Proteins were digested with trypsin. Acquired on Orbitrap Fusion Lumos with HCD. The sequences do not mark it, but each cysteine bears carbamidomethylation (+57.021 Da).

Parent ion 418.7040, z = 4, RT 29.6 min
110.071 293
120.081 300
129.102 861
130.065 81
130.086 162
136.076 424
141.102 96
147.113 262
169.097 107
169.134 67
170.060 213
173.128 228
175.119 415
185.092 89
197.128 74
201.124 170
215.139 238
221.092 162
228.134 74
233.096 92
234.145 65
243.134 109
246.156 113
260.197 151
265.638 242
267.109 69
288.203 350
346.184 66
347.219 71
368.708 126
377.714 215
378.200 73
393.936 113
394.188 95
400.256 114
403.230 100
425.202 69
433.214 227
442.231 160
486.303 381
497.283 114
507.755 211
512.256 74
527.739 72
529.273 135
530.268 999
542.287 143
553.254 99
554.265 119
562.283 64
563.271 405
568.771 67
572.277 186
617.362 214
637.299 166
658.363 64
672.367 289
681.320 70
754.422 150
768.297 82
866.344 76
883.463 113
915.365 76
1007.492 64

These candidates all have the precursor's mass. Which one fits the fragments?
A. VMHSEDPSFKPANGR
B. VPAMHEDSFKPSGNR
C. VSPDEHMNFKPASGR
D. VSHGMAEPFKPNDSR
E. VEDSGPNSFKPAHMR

B. b and y ions matched to peaks: 2 for A, 11 for B, 4 for C, 1 for D and 1 for E.

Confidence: high
Labelled peaks: 175.119 is y1, 346.184 is y3, 433.214 is y4, 530.268 is y5, 265.638 is y5(2+), 658.363 is y6, 1007.492 is y9, 568.771 is y10(2+), 637.299 is y11(2+), 425.202 is y11(3+), 393.936 is y14(4+), 197.128 is b2, 512.256 is y5-H2O, 169.134 is a2, 110.071 is immonium H, 120.081 is immonium F, 394.188 is y14(4+)+i